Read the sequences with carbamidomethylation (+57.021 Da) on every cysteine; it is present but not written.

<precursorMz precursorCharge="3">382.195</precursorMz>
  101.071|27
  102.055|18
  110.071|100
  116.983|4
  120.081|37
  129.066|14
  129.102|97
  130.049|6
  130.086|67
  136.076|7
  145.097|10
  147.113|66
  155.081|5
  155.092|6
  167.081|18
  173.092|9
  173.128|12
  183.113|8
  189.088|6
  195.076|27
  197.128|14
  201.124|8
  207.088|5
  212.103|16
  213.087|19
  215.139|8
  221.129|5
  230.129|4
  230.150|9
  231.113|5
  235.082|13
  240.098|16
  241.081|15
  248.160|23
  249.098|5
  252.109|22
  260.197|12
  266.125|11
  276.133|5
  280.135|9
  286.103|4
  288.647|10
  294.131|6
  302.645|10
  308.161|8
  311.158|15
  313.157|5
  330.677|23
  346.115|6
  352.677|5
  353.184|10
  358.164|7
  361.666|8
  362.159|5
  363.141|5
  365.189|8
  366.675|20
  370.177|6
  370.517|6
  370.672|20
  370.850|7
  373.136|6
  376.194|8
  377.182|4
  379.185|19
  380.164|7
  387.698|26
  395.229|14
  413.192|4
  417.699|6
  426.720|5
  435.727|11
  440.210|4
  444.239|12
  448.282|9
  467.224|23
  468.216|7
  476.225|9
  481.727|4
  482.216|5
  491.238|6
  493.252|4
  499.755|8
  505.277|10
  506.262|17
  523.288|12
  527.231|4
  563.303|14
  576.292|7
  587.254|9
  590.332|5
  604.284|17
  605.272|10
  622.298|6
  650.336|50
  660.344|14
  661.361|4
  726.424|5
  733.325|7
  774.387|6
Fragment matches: 147.113 is y1 +K; 248.160 is y2 +T; 395.229 is y3 +F; 523.288 is y4 +Q; 660.344 is y5 +H; 330.677 is y5^2+; 774.387 is y6 +N; 387.698 is y6^2+; 444.239 is y7^2+ +L; 622.298 is b5; 129.102 is y1-H2O; 130.086 is y1-NH3; 230.150 is y2-H2O; 505.277 is y4-H2O; 506.262 is y4-NH3; 379.185 is y6-NH3^2+; 435.727 is y7-NH3^2+; 499.755 is y8-H2O^2+; 240.098 is b2-H2O; 241.081 is b2-NH3; 353.184 is b3-H2O; 467.224 is b4-H2O; 604.284 is b5-H2O; 605.272 is b5-NH3; 302.645 is b5-H2O^2+; 733.325 is b6-NH3; 366.675 is b6-H2O^2+; 440.210 is b7-H2O^2+; 101.071 is a1; 376.194 is prec-H2O^3+; 252.109 is int. NH; 266.125 is int. HQ; 276.133 is int. QF; 377.182 is int. QFT; 380.164 is int. NHQ; 413.192 is int. HQF; 493.252 is int. LNHQ; 102.055 is imm E; 110.071 is imm H; 120.081 is imm F
Match: QELNHQFTK - 0.99
Modified residues: none
Bond coverage: 7 of 8
Protein's organism: Homo sapiens
Observed mass: 1143.563 Da
Stretches of unproven order: Q1-E2

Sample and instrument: Organism(s): Homo sapiens. Conditions of this sample: method: Q Exactive, LC-MS/MS. The proteins were cleaved with trypsin. Fragmented using HCD.